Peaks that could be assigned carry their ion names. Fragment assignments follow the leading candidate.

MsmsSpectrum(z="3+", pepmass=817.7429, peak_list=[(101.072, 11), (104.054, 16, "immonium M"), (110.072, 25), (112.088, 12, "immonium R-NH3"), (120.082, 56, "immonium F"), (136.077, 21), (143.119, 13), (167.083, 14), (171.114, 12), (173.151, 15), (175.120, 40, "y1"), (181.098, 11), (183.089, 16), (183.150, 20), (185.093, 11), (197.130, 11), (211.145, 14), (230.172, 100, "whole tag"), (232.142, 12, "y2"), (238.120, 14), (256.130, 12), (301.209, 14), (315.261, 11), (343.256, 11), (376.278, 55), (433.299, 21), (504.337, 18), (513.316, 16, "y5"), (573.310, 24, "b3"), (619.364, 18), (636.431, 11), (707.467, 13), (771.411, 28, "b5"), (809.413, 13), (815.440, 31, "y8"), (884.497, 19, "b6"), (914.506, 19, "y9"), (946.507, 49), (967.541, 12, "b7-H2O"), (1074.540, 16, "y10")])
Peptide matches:
#1 [TMT6plex]-VDEPTLTMNFC[Carbamidomethyl]VNTSPLAGR: fairly confident
Formula: C102[13C]4H172N27[15N]O34S2 | Calculated mass: 2450.2137 Da | Matched intensity: 47% | Bond coverage: 9 of 19 | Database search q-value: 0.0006 | Source protein: Large ribosomal subunit assembly factor BipA (typA, Q0K9D1) | Position in protein: 303-322 | Species: Cupriavidus necator

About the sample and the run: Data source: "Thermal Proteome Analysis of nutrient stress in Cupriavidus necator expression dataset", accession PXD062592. The sample analysed here came from Cupriavidus necator H16. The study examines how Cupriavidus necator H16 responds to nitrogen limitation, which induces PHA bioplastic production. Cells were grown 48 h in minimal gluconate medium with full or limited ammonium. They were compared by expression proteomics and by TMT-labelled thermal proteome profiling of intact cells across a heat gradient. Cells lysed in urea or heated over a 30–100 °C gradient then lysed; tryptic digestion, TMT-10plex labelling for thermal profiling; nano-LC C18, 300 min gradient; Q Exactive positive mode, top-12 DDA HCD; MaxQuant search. Conditions of this sample: strain: H16; material: cells. The digest was prepared with trypsin. Instrument for these spectra: Q Exactive. Charge deconvolution was applied to those fragments whose charge was readable.